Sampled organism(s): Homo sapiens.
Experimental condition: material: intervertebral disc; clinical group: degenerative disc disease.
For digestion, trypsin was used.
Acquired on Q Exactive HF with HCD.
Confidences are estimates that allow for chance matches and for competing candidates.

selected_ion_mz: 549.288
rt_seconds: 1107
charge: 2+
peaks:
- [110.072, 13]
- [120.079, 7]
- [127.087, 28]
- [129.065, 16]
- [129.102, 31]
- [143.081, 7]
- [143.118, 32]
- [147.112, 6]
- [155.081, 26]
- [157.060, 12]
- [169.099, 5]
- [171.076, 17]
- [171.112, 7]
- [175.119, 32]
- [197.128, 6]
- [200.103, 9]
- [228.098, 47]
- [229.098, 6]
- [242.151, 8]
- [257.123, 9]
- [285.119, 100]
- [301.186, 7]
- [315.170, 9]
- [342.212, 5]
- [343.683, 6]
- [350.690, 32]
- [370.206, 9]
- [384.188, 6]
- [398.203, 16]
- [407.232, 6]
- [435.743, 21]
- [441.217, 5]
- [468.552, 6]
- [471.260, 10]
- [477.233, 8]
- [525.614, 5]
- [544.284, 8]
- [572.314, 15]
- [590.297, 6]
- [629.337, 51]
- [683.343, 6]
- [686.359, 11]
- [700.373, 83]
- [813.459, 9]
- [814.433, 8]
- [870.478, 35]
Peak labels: 175.119 [y1+ +R], 572.314 [y5+], 629.337 [y6+ +G], 315.170 [y6++], 700.373 [y7+ +A], 350.690 [y7++], 813.459 [y8+ +I], 407.232 [y8++], 870.478 [y9+ +G], 435.743 [y9++], 471.260 [y10++ +A], 157.060 [b2+ +(fo)-GA], 228.098 [b3+ +A], 285.119 [b4+ +G], 398.203 [b5+ +I], 683.343 [y7-NH3+], 129.065 [a2+], 200.103 [a3+], 257.123 [a4+], 370.206 [a5+], 127.087 [int. GP-CO], 143.081 [int. AA], 143.118 [int. GI-CO], 155.081 [int. GP], 171.112 [int. GI], 242.151 [int. AGI]
Putative IDs:
#1 (fo)-GAAGIAGPKGDR [0.90]
Molecular formula: C45H76N16O16
Share of listed intensity explained: 78%
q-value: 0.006
Taxon: Homo sapiens
Neutral mass: 1096.561 Da
Residues the ladder does not order: G1-A2, P8-D11